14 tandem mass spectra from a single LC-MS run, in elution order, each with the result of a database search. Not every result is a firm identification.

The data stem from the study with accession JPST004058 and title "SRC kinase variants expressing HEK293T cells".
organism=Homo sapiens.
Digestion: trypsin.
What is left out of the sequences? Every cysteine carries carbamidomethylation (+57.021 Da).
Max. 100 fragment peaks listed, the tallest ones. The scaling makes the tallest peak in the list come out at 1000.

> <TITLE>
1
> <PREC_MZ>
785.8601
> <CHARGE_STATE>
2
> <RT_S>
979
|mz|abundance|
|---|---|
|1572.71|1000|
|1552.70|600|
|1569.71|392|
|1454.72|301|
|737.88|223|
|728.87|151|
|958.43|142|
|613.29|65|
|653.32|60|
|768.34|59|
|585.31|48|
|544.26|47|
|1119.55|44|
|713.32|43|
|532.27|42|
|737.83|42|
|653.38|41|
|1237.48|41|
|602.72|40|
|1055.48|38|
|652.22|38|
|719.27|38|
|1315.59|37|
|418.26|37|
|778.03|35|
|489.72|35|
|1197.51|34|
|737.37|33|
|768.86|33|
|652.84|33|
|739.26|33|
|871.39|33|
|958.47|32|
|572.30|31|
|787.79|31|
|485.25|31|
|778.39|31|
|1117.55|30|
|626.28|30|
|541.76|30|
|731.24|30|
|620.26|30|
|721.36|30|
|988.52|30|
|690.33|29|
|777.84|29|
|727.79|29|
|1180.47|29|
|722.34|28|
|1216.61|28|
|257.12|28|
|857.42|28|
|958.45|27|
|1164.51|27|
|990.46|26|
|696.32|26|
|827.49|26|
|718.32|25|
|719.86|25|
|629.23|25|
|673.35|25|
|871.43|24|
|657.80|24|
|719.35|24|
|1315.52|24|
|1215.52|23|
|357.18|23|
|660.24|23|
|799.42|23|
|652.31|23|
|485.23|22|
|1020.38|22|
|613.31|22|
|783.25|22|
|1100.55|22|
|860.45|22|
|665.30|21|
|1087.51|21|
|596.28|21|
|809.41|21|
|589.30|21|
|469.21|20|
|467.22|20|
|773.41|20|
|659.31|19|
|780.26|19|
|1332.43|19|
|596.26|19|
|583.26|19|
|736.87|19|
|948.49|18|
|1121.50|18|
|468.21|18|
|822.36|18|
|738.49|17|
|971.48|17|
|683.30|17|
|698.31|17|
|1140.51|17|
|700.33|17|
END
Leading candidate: QQVEQSSAS(+79.97)QTGIK
Match confidence: more likely than not
Runners-up: QQVEQSSASQT(+79.97)GIK, less likely
The peaks do not settle the modification site.
Precursor neutral mass: 1569.706 Da
Annotated peaks (best match):
257.12: b2+
418.26: y4+
467.22: b4-H2O+
468.21: b4-NH3+
485.23: b4+
596.26: b5-NH3+
613.29: b5+
657.80: y12++
683.30: b6-NH3+
700.33: b6+
713.32: y6+
736.87: prec-H3PO4++
773.41: y8-H3PO4+
860.45: y9-H3PO4+
871.39: y8+
958.43: y9+
988.52: y10-H3PO4+
1055.48: b10-H3PO4+
1117.55: y11-H3PO4+
1197.51: y11-H2O+
1215.52: y11+
1216.61: y12-H3PO4+
1237.48: b11-NH3+

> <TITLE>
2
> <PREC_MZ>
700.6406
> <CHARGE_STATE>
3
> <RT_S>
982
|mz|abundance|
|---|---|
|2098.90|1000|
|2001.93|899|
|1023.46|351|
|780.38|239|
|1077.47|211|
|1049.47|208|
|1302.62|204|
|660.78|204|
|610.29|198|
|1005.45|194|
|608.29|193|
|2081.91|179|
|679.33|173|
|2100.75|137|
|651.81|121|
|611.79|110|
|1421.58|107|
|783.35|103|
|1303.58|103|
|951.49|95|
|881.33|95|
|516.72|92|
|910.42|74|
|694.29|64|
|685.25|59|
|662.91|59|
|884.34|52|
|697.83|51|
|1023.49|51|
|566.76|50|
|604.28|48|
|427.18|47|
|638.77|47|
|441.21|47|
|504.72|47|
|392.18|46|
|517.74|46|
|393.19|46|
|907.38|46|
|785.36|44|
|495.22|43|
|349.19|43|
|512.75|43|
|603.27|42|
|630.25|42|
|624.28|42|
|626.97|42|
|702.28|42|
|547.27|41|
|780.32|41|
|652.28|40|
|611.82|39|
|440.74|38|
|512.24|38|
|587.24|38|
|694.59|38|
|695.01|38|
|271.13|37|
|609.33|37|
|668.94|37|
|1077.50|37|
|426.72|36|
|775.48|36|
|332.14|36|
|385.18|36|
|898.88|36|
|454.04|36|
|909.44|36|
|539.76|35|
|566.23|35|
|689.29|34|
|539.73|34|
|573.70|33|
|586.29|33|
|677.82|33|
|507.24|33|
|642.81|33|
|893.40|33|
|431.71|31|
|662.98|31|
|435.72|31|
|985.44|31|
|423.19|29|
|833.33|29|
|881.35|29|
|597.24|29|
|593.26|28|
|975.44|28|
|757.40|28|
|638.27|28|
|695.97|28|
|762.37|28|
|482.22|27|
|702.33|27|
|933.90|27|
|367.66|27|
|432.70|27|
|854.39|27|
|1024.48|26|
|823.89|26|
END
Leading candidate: MRPNSNT(+79.97)PVNETATASDSK
Match confidence: highly likely
Runners-up: MRPNS(+79.97)NTPVNETATASDSK, less likely
The peaks do not settle the modification site.
Modified residues: phosphorylation on T7
Precursor neutral mass: 2098.900 Da
Residues the ladder does not order: M1-T7, P8-V9, N10-E11, A15-D17, S18-K19
Annotated peaks (best match):
271.13: b2-NH3+
332.14: y3-NH3+
392.18: b7-H3PO4++
482.22: b4-NH3+
507.24: y5+
512.24: y10++
547.27: b10-H3PO4++
587.24: b10-H2O++
608.29: y6+
610.29: y12++
611.79: b11-H3PO4++
651.81: y13-H3PO4++
660.78: b11++
679.33: y7+
697.83: b13-H3PO4++
702.28: b12-H2O++
762.37: y8-H2O+
780.38: y8+
783.35: b7-H3PO4+
881.33: b7+
933.90: b17++
1005.45: y10-H2O+
1023.46: y10+
1049.47: a9+
1077.47: b9+
1302.62: y13-H3PO4+
1421.58: b12+

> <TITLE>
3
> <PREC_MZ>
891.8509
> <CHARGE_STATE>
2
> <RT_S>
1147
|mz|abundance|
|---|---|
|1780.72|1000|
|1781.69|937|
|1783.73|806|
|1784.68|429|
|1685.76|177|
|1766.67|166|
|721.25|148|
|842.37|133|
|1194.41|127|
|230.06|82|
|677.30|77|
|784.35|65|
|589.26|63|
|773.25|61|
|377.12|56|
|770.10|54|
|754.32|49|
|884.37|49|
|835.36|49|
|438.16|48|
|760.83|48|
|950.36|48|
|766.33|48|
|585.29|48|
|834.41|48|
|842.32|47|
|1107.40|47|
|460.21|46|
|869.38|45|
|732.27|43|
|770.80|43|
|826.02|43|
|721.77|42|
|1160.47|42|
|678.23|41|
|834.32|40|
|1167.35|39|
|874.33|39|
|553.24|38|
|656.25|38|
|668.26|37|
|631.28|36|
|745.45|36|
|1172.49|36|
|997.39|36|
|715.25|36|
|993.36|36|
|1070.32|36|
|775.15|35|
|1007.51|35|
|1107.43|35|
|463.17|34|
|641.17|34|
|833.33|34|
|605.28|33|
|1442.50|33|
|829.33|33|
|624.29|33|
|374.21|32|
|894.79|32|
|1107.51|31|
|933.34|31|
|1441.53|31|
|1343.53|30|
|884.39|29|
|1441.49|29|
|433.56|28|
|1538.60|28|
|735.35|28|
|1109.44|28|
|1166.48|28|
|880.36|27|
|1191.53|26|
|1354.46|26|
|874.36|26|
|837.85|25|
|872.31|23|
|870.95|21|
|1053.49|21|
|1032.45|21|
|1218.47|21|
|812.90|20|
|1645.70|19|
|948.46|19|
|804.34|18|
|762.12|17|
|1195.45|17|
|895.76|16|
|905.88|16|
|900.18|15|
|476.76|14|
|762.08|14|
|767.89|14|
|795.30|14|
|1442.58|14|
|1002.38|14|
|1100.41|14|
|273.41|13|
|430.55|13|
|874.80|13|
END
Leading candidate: ELVSCSNCTDY(+79.97)QAR
Match confidence: highly likely
Modified residues: phosphorylation on Y11
Precursor neutral mass: 1781.687 Da
Residues the ladder does not order: E1-V3, D10-Y11, Q12-R14
Annotated peaks:
374.21: y3+
589.26: b5+
715.25: y5-NH3+
721.25: y11++
732.27: y5+
833.33: y6+
933.34: b8-NH3+
950.36: b8+
993.36: y7+
1107.40: y8+
1194.41: y9+
1354.46: y10+
1441.49: y11+
1442.50: y11+ 13C

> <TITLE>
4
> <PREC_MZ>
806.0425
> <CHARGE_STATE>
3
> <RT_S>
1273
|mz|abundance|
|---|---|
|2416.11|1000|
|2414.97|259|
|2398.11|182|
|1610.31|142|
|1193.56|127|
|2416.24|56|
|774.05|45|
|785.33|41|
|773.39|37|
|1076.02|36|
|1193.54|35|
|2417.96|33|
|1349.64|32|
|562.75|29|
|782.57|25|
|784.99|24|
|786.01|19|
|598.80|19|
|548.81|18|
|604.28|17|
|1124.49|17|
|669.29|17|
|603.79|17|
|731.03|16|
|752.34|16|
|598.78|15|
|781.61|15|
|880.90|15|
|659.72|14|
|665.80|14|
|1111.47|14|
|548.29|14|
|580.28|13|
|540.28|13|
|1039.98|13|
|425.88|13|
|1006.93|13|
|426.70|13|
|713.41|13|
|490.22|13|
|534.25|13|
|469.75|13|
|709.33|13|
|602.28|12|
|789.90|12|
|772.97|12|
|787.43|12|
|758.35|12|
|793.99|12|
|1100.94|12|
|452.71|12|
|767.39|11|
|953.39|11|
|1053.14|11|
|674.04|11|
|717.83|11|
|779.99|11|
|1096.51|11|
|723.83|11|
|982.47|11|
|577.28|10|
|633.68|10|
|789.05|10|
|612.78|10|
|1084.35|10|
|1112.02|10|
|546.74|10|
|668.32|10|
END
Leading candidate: EHASIDAQSGAGVPNPSTSAS(+79.97)PKK
Match confidence: about even
Runners-up: EHASIDAQSGAGVPNPSTS(+79.97)ASPKK, less likely; EHASIDAQSGAGVPNPS(+79.97)TSASPKK, less likely; EHASIDAQSGAGVPNPST(+79.97)SASPKK, less likely
The peaks do not settle the modification site.
Precursor neutral mass: 2415.106 Da
Annotated peaks (best match):
426.70: b8++
534.25: b11++
548.29: y11-H3PO4++
562.75: b12++
709.33: b15-NH3++
717.83: b15++
773.39: prec-H3PO4+++
787.43: y8-H3PO4+
982.47: y9+
1039.98: y21++
1096.51: y10+
1124.49: b12+
1193.56: y11+
1349.64: y13+
2416.11: prec+

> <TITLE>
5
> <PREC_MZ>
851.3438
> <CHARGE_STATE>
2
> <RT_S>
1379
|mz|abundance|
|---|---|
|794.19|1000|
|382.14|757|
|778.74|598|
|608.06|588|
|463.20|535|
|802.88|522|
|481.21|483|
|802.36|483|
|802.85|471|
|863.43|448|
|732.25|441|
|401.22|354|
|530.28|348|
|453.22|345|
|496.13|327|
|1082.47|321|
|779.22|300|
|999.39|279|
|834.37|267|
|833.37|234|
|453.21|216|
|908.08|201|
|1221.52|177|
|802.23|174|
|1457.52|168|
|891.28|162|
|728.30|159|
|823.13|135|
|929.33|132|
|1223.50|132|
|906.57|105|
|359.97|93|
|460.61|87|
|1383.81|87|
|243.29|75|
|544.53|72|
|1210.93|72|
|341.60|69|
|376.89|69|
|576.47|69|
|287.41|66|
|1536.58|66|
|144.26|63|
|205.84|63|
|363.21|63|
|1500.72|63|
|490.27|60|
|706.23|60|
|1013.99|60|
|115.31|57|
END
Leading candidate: S(+79.97)LTVSDDAESSEPER
Match confidence: more likely than not
Runners-up: SLT(+79.97)VSDDAESSEPER, less likely
The peaks do not settle the modification site.
Precursor neutral mass: 1700.673 Da
Annotated peaks (best match):
382.14: b3+
401.22: y3+
453.21: a4+
463.20: b4-H2O+
481.21: b4+
802.36: prec-H3PO4++
833.37: y7+

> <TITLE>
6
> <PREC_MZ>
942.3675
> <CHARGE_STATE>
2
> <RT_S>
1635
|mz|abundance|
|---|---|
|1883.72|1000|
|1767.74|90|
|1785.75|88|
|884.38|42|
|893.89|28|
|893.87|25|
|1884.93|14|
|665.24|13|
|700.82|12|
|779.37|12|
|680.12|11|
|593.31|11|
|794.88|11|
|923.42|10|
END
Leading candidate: THS(+79.97)TSSS(+79.97)LGSGESPFSR
Match confidence: less likely
Runners-up: THS(+79.97)TSS(+79.97)SLGSGESPFSR, less likely; THSTSS(+79.97)S(+79.97)LGSGESPFSR, less likely; THSTS(+79.97)SS(+79.97)LGSGESPFSR, less likely
The peaks do not settle the modification site.
Precursor neutral mass: 1882.720 Da
Annotated peaks (best match):
593.31: y5+
779.37: y7+
923.42: y9+
1883.72: prec+

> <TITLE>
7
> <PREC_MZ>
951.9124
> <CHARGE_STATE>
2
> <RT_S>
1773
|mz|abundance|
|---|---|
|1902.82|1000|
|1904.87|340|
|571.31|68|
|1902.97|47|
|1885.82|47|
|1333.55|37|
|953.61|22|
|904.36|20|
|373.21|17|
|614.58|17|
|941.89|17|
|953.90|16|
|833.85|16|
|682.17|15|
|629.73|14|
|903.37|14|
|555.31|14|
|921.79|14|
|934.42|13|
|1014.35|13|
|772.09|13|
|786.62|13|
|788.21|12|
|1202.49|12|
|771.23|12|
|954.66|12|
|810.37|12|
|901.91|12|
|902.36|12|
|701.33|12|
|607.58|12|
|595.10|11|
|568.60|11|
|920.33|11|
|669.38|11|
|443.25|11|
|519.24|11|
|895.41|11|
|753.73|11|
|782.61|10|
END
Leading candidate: VHTDFTPS(+79.97)PYDTDSLK
Match confidence: less likely
Runners-up: VHTDFTPSPYDTDS(+79.97)LK, less likely; VHTDFTPSPYDT(+79.97)DSLK, less likely; VHTDFTPSPY(+79.97)DTDSLK, less likely
The peaks do not settle the modification site.
Precursor neutral mass: 1901.810 Da
Annotated peaks (best match):
701.33: b6+
833.85: y14++
902.36: y15++
1202.49: y10+
1902.82: prec+

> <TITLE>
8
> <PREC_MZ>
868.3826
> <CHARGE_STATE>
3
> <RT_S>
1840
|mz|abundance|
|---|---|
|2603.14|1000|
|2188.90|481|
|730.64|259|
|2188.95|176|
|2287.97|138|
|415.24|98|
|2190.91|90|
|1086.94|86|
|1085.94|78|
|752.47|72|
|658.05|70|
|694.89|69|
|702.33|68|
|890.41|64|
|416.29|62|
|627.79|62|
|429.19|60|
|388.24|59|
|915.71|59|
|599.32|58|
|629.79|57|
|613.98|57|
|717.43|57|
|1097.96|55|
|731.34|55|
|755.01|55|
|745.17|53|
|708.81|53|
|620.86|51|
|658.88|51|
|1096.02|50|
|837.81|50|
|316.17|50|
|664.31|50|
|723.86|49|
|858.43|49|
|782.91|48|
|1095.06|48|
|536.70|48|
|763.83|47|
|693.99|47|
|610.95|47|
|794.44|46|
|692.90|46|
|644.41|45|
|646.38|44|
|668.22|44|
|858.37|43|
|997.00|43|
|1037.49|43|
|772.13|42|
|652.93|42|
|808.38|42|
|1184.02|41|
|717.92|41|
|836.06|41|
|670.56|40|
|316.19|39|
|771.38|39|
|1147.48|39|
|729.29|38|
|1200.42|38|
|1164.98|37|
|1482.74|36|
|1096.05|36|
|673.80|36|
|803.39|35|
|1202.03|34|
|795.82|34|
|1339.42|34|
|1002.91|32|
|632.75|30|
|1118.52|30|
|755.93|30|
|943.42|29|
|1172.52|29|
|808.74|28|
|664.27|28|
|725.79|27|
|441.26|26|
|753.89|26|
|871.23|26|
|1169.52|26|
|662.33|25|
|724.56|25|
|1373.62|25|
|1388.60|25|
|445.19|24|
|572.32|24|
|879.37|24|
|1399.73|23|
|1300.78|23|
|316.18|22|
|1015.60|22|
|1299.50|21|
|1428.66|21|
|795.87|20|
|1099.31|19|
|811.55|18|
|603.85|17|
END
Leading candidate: AMIVPSS(+79.97)PSKT(+79.97)PEEVSTPAEEEK
Match confidence: more likely than not
Runners-up: AMIVPSSPS(+79.97)KT(+79.97)PEEVSTPAEEEK, less likely; AMIVPSS(+79.97)PS(+79.97)KTPEEVSTPAEEEK, less likely
The peaks do not settle the modification site.
Precursor neutral mass: 2602.126 Da
Annotated peaks (best match):
316.17: b3+
415.24: b4+
599.32: b6+
629.79: b12-H3PO4++
664.27: internal-PSS(+79.97)PSK
664.31: y12-NH3++
702.33: y6+
803.39: y7+
808.38: b15-H3PO4++
890.41: y8+
1002.91: y17++
1085.94: y19-H2O++
1118.52: y10+
2188.90: y19+
2287.97: y20+
2603.14: prec+

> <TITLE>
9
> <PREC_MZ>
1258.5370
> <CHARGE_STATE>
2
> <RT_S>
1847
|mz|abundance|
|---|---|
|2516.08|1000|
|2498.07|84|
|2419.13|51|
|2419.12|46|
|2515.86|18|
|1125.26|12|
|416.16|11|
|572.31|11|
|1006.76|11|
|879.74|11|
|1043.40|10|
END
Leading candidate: EESSELEQPFAQDTS(+79.97)SVGPDRK
Match confidence: less likely
Runners-up: EESSELEQPFAQDTSS(+79.97)VGPDRK, less likely; EESSELEQPFAQDT(+79.97)SSVGPDRK, less likely; EESS(+79.97)ELEQPFAQDTSSVGPDRK, less likely
The peaks do not settle the modification site.
Precursor neutral mass: 2515.059 Da
Annotated peaks (best match):
572.31: y5+
2516.08: prec+

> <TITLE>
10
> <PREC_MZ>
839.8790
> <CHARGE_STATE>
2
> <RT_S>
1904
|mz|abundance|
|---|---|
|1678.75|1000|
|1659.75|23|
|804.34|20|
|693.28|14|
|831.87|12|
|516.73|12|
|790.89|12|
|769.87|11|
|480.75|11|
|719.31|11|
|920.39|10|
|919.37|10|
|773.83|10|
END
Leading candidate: AAVFEEIDTY(+79.97)ERR
Match confidence: more likely than not
Runners-up: AAVFEEIDT(+79.97)YERR, less likely
The peaks do not settle the modification site.
Precursor neutral mass: 1677.743 Da
Annotated peaks (best match):
516.73: y7++
719.31: y10++
790.89: prec-H3PO4++
804.34: y5+
919.37: y6+
1678.75: prec+

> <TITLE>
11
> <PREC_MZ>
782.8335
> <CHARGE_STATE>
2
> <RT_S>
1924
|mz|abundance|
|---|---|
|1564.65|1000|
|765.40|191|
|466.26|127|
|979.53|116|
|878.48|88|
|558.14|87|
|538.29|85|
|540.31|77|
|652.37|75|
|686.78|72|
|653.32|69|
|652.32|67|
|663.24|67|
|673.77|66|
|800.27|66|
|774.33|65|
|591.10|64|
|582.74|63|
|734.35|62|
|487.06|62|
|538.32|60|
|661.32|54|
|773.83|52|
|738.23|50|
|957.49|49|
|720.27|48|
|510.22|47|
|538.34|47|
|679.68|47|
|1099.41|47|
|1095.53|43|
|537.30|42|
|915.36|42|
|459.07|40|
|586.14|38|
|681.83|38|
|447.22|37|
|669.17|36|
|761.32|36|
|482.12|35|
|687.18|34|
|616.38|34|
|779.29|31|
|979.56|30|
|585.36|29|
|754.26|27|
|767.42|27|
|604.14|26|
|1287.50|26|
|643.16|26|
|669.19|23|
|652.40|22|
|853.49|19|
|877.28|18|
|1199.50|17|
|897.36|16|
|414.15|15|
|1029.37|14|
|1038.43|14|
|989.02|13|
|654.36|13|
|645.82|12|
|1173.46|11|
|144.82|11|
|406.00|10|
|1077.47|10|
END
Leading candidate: Y(+79.97)Y(+79.97)VTIIDAPGHR
Match confidence: almost certain
Modified residues: phosphorylation on Y1 and phosphorylation on Y2
Precursor neutral mass: 1563.652 Da
Residues the ladder does not order: P9-R12
Annotated peaks:
459.07: a2+
466.26: y4+
487.06: b2+
537.30: y5+
558.14: a3+
586.14: b3+
652.32: y6+
661.32: y11++
669.17: b4-H2O+
686.78: b11-H2O++
687.18: b4+
765.40: y7+
773.83: prec-H2O++
774.33: prec-NH3++
800.27: b5+
878.48: y8+
979.53: y9+
1099.41: b8+
1564.65: prec+

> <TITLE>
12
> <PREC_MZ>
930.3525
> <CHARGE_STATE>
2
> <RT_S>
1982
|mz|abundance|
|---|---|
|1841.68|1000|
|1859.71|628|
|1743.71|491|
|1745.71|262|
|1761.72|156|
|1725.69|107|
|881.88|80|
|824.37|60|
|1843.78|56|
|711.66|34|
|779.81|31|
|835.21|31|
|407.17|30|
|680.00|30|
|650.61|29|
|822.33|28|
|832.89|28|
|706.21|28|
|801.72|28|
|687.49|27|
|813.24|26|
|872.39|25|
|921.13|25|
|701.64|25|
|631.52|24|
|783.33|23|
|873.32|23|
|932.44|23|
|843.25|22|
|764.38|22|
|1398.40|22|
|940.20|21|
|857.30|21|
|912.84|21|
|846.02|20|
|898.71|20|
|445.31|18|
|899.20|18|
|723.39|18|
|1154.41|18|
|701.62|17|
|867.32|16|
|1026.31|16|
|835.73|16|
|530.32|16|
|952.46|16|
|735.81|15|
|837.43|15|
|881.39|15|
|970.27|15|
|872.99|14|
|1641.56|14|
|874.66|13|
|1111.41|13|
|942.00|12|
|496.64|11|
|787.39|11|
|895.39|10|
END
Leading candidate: QS(+79.97)S(+79.97)SSRDDNMFQIGK
Match confidence: less likely
Runners-up: QS(+79.97)SSS(+79.97)RDDNMFQIGK, less likely; QS(+79.97)SS(+79.97)SRDDNMFQIGK, less likely; QSSS(+79.97)S(+79.97)RDDNMFQIGK, less likely
The peaks do not settle the modification site.
Precursor neutral mass: 1858.690 Da
Annotated peaks (best match):
723.39: y6+
779.81: b13-H3PO4++
837.43: y7+
857.30: b14++
952.46: y8+
1398.40: b11-NH3+
1859.71: prec+

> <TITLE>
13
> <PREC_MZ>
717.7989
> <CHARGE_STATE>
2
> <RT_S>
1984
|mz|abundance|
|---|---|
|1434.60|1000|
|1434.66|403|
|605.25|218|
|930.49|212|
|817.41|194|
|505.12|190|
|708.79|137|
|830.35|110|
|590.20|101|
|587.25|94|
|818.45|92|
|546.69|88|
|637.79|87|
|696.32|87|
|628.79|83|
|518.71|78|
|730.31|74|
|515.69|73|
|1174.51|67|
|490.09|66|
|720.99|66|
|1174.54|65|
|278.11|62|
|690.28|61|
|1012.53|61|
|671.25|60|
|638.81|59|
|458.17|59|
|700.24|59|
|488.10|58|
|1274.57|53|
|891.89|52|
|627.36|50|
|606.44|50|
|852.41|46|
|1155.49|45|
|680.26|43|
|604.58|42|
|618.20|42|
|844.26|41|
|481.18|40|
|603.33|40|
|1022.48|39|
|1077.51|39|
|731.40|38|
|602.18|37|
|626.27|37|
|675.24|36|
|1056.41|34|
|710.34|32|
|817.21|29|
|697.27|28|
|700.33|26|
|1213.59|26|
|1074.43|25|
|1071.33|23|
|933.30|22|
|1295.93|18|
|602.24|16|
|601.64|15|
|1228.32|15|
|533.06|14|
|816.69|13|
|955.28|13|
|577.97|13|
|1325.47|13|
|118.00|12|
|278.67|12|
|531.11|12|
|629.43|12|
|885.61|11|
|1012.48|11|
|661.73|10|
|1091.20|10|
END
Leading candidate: CTY(+79.97)LVLDEADR
Match confidence: highly likely
Modified residues: phosphorylation on Y3
Precursor neutral mass: 1433.583 Da
Residues the ladder does not order: T2-Y3, V5-L6, D7-E8, A9-R11
Annotated peaks:
458.17: internal-TY(+79.97)L
505.12: b3+
587.25: y5-H2O+
590.20: a4+
605.25: y5+
618.20: b4+
628.79: y10-H2O++
637.79: y10++
700.33: y6-H2O+
708.79: prec-H2O++
817.41: y7+
830.35: b6+
930.49: y8+
1056.41: b8-H2O+
1074.43: b8+
1155.49: y9-H2O+
1274.57: y10+
1434.60: prec+

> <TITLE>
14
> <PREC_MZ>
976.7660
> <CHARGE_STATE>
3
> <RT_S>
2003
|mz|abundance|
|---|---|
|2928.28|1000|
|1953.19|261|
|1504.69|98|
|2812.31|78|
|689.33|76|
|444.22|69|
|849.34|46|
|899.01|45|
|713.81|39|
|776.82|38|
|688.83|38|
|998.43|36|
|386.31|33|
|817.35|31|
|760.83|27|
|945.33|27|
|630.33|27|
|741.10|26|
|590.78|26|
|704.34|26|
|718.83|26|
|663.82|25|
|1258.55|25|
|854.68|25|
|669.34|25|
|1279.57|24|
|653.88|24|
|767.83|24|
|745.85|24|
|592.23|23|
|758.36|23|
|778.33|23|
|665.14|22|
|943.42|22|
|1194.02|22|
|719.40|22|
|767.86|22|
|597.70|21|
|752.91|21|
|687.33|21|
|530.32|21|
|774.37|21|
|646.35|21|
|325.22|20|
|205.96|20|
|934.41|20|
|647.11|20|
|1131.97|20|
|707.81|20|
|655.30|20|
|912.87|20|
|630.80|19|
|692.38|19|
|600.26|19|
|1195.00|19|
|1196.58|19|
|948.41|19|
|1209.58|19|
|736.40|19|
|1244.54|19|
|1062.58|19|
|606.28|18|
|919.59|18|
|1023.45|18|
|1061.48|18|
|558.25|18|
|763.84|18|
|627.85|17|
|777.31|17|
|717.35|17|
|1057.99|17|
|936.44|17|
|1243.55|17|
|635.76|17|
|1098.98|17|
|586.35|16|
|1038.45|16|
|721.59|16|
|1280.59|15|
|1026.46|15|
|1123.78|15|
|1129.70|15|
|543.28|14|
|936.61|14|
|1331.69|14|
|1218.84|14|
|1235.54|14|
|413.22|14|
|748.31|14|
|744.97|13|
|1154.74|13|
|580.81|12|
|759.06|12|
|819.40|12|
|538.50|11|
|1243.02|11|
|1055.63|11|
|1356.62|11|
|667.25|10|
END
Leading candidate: SEPVKEESS(+79.97)ELEQPFAQDTSSVGPDR
Match confidence: less likely
Runners-up: SEPVKEES(+79.97)SELEQPFAQDTSSVGPDR, less likely; S(+79.97)EPVKEESSELEQPFAQDTSSVGPDR, less likely
The peaks do not settle the modification site.
Precursor neutral mass: 2927.276 Da
Annotated peaks (best match):
444.22: y4+
543.28: y5+
558.25: y11-NH3++
630.33: y6+
663.82: b12-H3PO4++
688.83: y13++
717.35: y7+
767.83: b13-H2O++
776.82: b13++
934.41: b16++
998.43: b17++
1061.48: y10+
1243.02: b22++
1258.55: y22++
1279.57: y12+
1356.62: y24++
1504.69: y14+
2928.28: prec+